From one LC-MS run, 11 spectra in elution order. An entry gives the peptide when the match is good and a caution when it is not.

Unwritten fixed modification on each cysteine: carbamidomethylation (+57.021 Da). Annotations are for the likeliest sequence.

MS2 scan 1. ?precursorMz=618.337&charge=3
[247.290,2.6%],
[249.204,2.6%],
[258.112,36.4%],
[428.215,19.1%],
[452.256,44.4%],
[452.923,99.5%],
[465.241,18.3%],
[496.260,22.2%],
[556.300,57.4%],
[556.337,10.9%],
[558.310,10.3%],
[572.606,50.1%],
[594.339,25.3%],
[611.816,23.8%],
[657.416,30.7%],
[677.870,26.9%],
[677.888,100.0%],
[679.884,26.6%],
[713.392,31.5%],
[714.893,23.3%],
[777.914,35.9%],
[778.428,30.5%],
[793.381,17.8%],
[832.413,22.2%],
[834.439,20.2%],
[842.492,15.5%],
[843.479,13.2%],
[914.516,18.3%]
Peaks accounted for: 842.492 y_8; 558.310 y_11(2+) +TTA; 677.870 y_14(2+) +PAA; 713.392 y_15(2+) +A; 777.914 y_16(2+) +E; 428.215 b_4
Candidates, best first:
  AVQEAPAATTAPAKGSQVR (0.90)
Modified residues: none
Cleavages seen: 5 of 18
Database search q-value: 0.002
Taxon: Chlamydomonas reinhardtii
Specificity: one end was not made by the enzyme
Order not shown by the fragments: A1-Q3, P6-A8, T9-A11, P12-R19

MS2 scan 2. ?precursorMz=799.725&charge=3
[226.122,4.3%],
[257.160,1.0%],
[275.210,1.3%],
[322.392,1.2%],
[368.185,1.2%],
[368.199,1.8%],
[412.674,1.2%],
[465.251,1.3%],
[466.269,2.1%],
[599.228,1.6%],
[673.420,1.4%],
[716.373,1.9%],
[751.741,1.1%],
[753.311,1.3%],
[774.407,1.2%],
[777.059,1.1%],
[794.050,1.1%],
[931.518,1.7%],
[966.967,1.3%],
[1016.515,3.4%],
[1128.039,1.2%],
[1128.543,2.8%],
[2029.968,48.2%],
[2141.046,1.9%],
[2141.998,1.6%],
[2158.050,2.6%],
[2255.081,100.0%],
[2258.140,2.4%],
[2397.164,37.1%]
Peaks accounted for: 275.210 y_2 +KK; 673.420 y_6; 931.518 y_10; 466.269 y_10(2+); 716.373 y_16(2+); 966.967 y_21(2+); 2029.968 y_22 +P; 2158.050 y_23 +Q; 2255.081 y_24 +P; 1128.039 y_24(2+); 368.199 b_4; 465.251 b_5 +P; 794.050 p-NH3(3+); 2397.164 p; 1128.543 y_24(2+) iso1
Candidates, best first:
  AAPQPAEDADAGPSTSGGGSGVIEKK (0.90)
Modified residues: none
Cleavages seen: 8 of 25
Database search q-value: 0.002
Taxon: Chlamydomonas reinhardtii
Specificity: one end was not made by the enzyme
Order not shown by the fragments: A6-D10, A11-S16, G17-S20, G21-E24

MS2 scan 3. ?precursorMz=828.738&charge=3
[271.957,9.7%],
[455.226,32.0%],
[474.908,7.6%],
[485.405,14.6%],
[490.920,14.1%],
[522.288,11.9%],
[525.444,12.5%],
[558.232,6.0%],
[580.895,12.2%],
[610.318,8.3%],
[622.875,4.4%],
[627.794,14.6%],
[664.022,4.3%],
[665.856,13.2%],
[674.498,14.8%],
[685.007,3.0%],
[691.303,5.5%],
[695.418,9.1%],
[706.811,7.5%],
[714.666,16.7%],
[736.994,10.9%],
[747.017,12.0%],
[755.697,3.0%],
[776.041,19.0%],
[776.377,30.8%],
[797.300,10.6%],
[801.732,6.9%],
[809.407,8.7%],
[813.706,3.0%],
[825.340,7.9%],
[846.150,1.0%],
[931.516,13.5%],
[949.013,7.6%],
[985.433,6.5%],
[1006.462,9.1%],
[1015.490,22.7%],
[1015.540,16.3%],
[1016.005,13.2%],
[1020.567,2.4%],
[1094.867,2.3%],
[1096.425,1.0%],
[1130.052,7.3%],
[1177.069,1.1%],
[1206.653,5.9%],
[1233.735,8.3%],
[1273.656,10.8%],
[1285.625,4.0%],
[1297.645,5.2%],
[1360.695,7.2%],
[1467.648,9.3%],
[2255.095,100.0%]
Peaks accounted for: 931.516 y_10; 1206.653 y_13 +STS; 1360.695 y_15 +GP; 809.407 y_18(2+) +ADA; 1015.490 y_22(2+); 2255.095 y_24 +PQ; 776.041 y_25(3+) +A; 455.226 b_5; 1006.462 y_22-H2O(2+); 776.377 y_25(3+) iso1
Candidates, best first:
  SAAPQPAEDADAGPSTSGGGSGVIEKK (0.60)

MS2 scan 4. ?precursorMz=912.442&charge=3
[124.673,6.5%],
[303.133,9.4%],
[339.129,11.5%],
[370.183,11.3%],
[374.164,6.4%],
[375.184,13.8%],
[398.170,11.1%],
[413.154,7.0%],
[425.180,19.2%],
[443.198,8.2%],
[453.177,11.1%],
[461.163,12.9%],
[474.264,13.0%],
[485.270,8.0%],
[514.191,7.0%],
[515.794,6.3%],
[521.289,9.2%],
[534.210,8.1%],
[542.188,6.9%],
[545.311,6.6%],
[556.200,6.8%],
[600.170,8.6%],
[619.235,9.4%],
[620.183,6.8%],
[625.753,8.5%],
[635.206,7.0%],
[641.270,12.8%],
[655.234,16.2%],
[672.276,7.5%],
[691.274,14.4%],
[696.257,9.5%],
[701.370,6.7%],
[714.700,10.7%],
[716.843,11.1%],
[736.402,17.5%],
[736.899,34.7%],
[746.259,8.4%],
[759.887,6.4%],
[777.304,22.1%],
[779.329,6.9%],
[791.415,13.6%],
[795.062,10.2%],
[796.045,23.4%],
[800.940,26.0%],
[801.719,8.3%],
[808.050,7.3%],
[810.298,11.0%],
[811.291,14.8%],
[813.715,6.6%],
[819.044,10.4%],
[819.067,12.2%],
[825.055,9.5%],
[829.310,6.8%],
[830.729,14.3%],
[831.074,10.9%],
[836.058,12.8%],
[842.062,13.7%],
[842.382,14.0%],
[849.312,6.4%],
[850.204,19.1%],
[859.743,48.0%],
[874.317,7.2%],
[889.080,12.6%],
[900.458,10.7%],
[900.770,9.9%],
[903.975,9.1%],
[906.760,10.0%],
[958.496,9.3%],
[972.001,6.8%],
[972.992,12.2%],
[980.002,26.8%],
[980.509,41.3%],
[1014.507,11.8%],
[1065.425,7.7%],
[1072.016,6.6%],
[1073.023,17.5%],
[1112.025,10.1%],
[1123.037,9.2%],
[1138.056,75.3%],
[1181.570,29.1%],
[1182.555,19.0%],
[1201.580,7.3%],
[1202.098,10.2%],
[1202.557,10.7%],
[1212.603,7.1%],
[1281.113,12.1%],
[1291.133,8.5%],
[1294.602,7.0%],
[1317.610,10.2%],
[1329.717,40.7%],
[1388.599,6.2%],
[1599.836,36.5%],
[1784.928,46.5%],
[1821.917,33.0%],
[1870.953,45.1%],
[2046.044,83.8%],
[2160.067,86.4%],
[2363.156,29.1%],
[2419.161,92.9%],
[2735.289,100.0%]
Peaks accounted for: 474.264 y_4; 545.311 y_5 +A; 515.794 y_9(2+); 1329.717 y_12 +GLE; 736.402 y_14(2+) +AA; 1599.836 y_15 +Q; 1784.928 y_17 +GQ; 980.002 y_19(2+) +SS; 2046.044 y_20 +S; 2160.067 y_21 +N; 1138.056 y_22(2+) +D; 1181.570 y_23(2+) +S; 2419.161 y_24 +G; 859.743 y_26(3+) +SA; 374.164 b_5; 777.304 b_9; 1281.113 b_27(2+); 791.415 y_15-H2O(2+); 1014.507 y_20-H2O(2+); 1072.016 y_21-NH3(2+); 1201.580 y_24-NH3(2+); 906.760 p-NH3(3+); 2735.289 p; 303.133 int(SSAG); 980.509 y_19(2+) iso1
Candidates, best first:
  ASSAGSDNSSSGQQAAGLESERLAPTTR (0.99)
Modified residues: none
Cleavages seen: 15 of 27
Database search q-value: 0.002
Taxon: Chlamydomonas reinhardtii
Specificity: one end was not made by the enzyme
Order not shown by the fragments: A1-S2, S3-A4, G12-Q13, G17-E19, S20-L23, P25-T27

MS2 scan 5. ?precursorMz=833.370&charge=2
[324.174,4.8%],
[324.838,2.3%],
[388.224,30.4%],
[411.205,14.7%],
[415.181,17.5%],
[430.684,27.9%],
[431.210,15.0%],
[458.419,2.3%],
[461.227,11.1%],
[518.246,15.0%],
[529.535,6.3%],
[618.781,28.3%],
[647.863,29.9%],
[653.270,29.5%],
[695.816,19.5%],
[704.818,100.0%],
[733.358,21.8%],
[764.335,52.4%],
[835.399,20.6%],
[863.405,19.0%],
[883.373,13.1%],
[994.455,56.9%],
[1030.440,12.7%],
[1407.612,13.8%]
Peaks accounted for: 388.224 y_4; 764.335 y_7 +CTD; 863.405 y_8 +V; 994.455 y_9 +M; 1407.612 y_13; 653.270 b_6-H2O; 883.373 b_8-H2O
Candidates, best first:
  EQPGCVMVCTDAAAR selected as M+1 (0.90)
Modified residues: only the fixed ones
Cleavages seen: 5 of 14
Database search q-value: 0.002
Taxon: Chlamydomonas reinhardtii
Order not shown by the fragments: E1-Q2, P3-V6, C9-D11, A12-R15

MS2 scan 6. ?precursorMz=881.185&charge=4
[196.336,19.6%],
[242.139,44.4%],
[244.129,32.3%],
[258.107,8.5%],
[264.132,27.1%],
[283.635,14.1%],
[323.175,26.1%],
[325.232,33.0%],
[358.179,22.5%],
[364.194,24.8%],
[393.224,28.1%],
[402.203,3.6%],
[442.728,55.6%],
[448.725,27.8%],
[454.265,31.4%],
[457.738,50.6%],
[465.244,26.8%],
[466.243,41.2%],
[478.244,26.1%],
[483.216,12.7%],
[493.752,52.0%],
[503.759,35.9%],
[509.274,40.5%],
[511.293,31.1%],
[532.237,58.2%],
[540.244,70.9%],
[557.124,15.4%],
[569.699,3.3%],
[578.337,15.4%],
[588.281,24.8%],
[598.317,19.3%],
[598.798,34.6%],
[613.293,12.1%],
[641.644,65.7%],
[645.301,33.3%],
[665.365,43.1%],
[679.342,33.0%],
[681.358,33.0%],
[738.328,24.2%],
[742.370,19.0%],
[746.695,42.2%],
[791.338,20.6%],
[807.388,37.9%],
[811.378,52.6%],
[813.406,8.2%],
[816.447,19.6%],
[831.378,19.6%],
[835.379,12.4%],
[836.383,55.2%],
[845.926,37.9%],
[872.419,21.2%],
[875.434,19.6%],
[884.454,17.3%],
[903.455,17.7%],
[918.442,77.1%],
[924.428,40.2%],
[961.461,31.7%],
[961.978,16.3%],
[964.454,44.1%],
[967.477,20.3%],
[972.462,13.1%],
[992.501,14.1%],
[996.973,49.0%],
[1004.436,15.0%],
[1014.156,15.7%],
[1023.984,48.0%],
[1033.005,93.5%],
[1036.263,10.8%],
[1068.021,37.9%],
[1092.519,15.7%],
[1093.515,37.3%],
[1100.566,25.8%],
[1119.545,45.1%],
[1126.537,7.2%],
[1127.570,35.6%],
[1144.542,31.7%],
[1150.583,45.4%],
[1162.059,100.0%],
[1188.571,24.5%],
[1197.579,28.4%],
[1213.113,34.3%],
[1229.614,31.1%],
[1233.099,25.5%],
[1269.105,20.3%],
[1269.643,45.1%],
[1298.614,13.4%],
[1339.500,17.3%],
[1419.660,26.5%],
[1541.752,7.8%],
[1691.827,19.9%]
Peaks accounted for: 738.328 y_6; 835.379 y_7 +P; 845.926 y_15(2+); 961.461 y_18(2+) +SGS; 996.973 y_19(2+) +A; 1068.021 y_21(2+) +AA; 1162.059 y_23(2+) +ST; 1197.579 y_24(2+) +A; 1233.099 y_25(2+) +A; 1419.660 y_29(2+); 1150.583 y_36(3+); 244.129 b_3 +AAT; 1127.570 b_13; 1023.984 y_20-NH3(2+); 1188.571 y_24-H2O(2+); 323.175 b_4-H2O; 465.244 b_6-H2O; 578.337 b_7-H2O; 665.365 b_8-H2O; 967.477 b_11-H2O; 836.383 y_7 iso1
Candidates, best first:
  AATPAAISSSQAAASTAAASGSAAKAEEKQPEFDEAK selected as M+1 (0.90)
Modified residues: none
Cleavages seen: 12 of 36
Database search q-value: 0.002
Taxon: Chlamydomonas reinhardtii
Order not shown by the fragments: A2-T3, P4-S8, S9-A12, S15-T16, S20-S22, A23-Q30, E32-K37

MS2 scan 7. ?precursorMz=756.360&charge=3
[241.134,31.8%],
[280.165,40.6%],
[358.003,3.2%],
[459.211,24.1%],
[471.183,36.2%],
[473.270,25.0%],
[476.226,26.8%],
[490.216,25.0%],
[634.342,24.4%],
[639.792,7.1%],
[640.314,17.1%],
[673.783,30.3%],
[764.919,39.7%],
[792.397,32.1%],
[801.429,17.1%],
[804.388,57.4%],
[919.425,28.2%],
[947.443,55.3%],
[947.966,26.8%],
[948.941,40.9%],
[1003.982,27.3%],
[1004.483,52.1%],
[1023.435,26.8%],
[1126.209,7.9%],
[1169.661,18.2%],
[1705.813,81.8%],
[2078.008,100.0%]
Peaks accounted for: 639.792 y_11(2+); 1705.813 y_15; 947.443 y_17(2+) +GM; 1003.982 y_18(2+) +L; 2078.008 y_19 +A; 1004.483 y_18(2+) iso1
Candidates, best first:
  GMALGMVSQLPEEDATSMSRR selected as M+1 (0.90)
Modified residues: none
Cleavages seen: 5 of 20
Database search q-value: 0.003
Taxon: Chlamydomonas reinhardtii
Order not shown by the fragments: G1-M2, G5-M6, V7-L10, P11-R21

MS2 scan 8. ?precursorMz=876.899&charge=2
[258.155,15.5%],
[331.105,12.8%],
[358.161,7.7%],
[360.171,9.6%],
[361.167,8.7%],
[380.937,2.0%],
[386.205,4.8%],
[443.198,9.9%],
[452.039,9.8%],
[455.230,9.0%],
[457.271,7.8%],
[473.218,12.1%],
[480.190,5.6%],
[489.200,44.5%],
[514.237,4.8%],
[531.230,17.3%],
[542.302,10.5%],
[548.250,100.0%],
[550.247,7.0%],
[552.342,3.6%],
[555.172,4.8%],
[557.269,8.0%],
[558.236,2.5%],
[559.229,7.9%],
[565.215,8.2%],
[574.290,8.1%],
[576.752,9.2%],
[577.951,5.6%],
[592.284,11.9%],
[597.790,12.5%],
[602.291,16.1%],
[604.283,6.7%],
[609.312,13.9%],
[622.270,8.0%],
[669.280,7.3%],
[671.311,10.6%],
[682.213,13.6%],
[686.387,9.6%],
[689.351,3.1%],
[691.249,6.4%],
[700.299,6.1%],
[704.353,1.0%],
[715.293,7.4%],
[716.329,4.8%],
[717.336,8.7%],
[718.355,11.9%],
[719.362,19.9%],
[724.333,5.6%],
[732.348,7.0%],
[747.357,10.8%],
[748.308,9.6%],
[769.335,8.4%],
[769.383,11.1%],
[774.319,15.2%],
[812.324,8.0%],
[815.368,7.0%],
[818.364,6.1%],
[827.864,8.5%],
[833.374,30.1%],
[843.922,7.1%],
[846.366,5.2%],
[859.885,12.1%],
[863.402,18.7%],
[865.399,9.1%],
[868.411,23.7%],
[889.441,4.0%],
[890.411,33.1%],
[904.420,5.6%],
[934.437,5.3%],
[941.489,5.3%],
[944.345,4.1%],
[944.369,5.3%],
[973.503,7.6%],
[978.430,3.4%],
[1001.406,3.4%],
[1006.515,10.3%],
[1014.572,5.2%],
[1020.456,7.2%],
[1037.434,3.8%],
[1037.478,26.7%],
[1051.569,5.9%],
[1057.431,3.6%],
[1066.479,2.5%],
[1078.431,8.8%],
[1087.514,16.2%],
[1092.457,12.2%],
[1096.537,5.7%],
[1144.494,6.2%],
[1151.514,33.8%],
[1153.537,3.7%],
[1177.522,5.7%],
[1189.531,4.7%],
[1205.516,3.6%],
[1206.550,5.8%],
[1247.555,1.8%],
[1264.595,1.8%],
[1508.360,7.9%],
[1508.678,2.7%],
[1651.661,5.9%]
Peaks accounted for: 548.250 y_4; 718.355 y_6 +GL; 833.374 y_7 +N(deam); 890.411 y_8 +G; 1037.478 y_9 +F; 1151.514 y_10 +N; 1264.595 y_11 +I; 1508.678 y_13 +DE; 489.200 b_4; 602.291 b_5 +I; 716.329 b_6 +N; 863.402 b_7 +F; 1092.457 b_10 +GN(deam)G; 258.155 y_2-CH4SO; 531.230 y_4-NH3; 769.383 y_7-CH4SO; 815.368 y_7-H2O; 1020.456 y_9-NH3; 1087.514 y_10-CH4SO; 1247.555 y_11-NH3; 846.366 b_7-NH3; 574.290 a_5; 358.161 int(DEI)
Candidates, best first:
  IMDEINFGN(deam)GLPEM(ox)R (0.95)
Modified residues: deamidation on N9 and oxidation on M14
Cleavages seen: 9 of 14
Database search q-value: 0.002
Taxon: Chlamydomonas reinhardtii
Order not shown by the fragments: I1-M2, D3-E4, P12-R15

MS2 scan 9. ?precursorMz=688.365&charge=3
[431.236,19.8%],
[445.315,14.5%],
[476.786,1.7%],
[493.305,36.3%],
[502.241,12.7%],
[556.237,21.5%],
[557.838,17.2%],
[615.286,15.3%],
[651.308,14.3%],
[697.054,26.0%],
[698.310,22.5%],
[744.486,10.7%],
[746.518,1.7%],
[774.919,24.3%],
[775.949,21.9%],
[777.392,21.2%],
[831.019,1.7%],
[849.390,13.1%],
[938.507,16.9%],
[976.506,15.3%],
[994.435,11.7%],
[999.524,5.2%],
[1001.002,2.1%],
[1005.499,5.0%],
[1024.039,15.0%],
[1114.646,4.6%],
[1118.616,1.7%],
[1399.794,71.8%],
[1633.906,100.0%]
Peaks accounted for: 445.315 y_4; 493.305 y_9(2+); 1114.646 y_10 +E; 557.838 y_10(2+); 1399.794 y_13 +ADV; 1633.906 y_15 +SF; 938.507 y_17(2+) +EL; 651.308 b_12-H2O(2+)
Candidates, best first:
  ADELSFADVEKNINALGKK selected as M+1 (0.45)

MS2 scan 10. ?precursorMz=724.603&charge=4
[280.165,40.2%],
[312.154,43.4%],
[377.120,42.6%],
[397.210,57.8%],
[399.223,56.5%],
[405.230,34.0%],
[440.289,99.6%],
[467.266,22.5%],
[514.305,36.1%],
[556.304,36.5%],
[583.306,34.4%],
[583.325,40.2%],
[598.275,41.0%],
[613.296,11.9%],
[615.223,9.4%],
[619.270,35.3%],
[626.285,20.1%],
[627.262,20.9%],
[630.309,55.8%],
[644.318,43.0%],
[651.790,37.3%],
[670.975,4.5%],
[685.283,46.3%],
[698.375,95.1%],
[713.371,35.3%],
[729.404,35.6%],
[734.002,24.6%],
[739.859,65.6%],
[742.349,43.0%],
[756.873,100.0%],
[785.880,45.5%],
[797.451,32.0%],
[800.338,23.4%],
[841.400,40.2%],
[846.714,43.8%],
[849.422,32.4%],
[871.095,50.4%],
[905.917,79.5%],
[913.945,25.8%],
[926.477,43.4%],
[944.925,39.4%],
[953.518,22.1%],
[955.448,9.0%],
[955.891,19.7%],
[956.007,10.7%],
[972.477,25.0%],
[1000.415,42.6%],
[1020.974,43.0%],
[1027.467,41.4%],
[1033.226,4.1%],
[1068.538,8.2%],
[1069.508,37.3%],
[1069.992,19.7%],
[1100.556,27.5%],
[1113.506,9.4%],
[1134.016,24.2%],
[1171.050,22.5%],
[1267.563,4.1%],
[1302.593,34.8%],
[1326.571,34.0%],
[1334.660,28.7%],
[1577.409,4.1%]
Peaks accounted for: 698.375 y_5; 797.451 y_6 +V; 399.223 y_6(2+); 926.477 y_7 +E; 1302.593 y_10 +ECS; 651.790 y_10(2+); 756.873 y_12(2+) +PI; 849.422 y_14(2+) +QG; 913.945 y_15(2+) +E; 1020.974 y_17(2+) +VD; 1069.508 y_18(2+) +P; 1134.016 y_19(2+) +E; 953.518 b_9; 1068.538 b_10 +D; 312.154 int(PVD); 397.210 int(IGEP)
Candidates, best first:
  IMNVIGEPVDEQGPIECSEVWSIHR selected as M+1 (0.90)
Modified residues: only the fixed ones
Cleavages seen: 11 of 24
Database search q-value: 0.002
Taxon: Chlamydomonas reinhardtii
Order not shown by the fragments: I1-G6, Q12-G13, P14-I15, E16-S18, W21-R25

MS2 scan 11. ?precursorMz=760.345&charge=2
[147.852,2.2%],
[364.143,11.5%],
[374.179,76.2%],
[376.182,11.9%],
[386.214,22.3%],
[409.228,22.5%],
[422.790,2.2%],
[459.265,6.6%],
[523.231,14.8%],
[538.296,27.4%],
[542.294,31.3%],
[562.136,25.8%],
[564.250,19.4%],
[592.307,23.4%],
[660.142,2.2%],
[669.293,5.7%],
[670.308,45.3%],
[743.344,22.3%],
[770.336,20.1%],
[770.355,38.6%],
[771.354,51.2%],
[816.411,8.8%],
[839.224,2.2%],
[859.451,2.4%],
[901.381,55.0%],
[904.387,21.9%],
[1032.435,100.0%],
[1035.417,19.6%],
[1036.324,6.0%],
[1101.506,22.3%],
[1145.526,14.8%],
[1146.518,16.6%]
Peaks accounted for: 409.228 y_3 +FSR; 669.293 y_5 +EM; 770.355 y_6 +T; 901.381 y_7 +M; 1032.435 y_8 +M; 1145.526 y_9 +I; 374.179 b_3 +ELM; 523.231 y_4-NH3; 564.250 y_9-H2O(2+); 771.354 y_6 iso1
Candidates, best first:
  ELMIMMTEMFSR selected as M+1 (0.80)

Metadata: The origin of the sample is Chlamydomonas reinhardtii. Digest: trypsin. The measurements were made on Q Exactive.